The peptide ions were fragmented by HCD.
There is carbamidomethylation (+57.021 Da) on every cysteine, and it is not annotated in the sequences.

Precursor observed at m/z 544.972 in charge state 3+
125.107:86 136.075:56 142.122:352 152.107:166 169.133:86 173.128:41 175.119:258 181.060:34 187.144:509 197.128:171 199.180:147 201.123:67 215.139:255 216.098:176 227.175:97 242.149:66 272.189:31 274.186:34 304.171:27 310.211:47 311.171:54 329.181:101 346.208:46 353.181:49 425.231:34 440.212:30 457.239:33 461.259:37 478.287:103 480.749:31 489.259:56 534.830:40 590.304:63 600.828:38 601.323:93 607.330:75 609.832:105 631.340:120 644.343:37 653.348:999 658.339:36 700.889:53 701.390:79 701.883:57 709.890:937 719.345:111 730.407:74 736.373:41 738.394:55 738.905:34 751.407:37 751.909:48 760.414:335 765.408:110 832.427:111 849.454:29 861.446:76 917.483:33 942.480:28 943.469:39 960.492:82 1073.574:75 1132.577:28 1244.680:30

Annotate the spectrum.
mz,ion
175.119,y(1) +R
478.287,y(3) +FR
607.330,y(4) +E
304.171,y(4)++
736.373,y(5) +E
849.454,y(6) +I
425.231,y(6)++
489.259,y(7)++ +Q
609.832,y(9)++ +QL
653.348,y(10)++ +S
709.890,y(11)++ +I
760.414,y(12)++ +T
215.139,b(2) +LT
461.259,y(3)-NH3
590.304,y(4)-NH3
719.345,y(5)-NH3
832.427,y(6)-NH3
960.492,y(7)-NH3
480.749,y(7)-NH3++
1073.574,y(8)-NH3
600.828,y(9)-H2O++
601.323,y(9)-NH3++
644.343,y(10)-H2O++
700.889,y(11)-H2O++
751.407,y(12)-H2O++
197.128,b(2)-H2O
310.211,b(3)-H2O
187.144,a(2)
173.128,int(IS-CO)
201.123,int(IS)
216.098,int(SQ)
242.149,int(QL)
311.171,int(ISQ-H2O)
329.181,int(ISQ)
457.239,int(SQLQ)
701.390,y(11)-H2O++ M+1
751.909,y(12)-H2O++ M+1

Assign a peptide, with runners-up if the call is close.
* LTISQLQIEEFRR (secure, 99%)